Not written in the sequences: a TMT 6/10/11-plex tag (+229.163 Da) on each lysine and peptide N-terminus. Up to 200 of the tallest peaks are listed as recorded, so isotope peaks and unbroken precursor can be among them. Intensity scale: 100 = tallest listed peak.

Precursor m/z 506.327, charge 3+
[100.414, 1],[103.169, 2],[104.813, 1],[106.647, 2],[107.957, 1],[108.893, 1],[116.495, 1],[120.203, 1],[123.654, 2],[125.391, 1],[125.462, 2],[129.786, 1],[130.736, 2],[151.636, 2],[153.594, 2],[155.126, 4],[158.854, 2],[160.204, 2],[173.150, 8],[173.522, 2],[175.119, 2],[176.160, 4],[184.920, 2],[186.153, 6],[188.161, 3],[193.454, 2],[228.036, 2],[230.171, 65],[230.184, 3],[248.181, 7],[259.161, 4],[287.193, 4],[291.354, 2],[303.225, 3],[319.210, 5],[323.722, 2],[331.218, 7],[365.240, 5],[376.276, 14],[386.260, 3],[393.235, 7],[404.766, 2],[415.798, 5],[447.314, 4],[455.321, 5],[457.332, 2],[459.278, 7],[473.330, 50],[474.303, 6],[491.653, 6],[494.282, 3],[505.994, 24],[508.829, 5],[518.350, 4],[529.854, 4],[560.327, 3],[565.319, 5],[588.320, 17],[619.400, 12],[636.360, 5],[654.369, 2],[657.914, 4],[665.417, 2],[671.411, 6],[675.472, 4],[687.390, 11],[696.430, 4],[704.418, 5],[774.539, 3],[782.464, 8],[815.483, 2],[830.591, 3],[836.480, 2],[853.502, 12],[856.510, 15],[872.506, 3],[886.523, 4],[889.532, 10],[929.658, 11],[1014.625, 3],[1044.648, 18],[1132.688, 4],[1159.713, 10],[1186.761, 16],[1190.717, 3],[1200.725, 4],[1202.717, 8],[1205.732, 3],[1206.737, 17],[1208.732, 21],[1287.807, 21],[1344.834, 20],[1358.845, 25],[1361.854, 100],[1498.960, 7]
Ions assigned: 376.276: y1; 473.330: y2; 830.591: y3; 415.798: y3(2+); 929.658: y4; 529.854: y5(2+); 1186.761: y6; 331.218: b1; 459.278: b2; 588.320: b3; 687.390: b4; 1044.648: b5; 455.321: y2-H2O; 303.225: a1; 560.327: a3; 230.171: cleaved tag
Proposed peptide: TQEVKPK, 99%
Modifications: only the fixed ones; Molecular formula: C60[13C]12H124N13[15N]3O18; Monoisotopic mass: 1515.9593 Da; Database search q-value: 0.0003; Protein match: Calpastatin (CAST, A0A8C0N720); Organism: Canis lupus; Precursor neutral mass: 1515.959 Da; Order not shown by the fragments: none

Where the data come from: The sample was obtained from Canis lupus familiaris. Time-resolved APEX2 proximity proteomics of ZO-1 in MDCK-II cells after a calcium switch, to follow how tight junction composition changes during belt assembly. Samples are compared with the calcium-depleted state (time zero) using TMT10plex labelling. Sample details: strain: MDCK-II. Protein digestion was performed with trypsin. Mass spectrometer used: Orbitrap Fusion Lumos.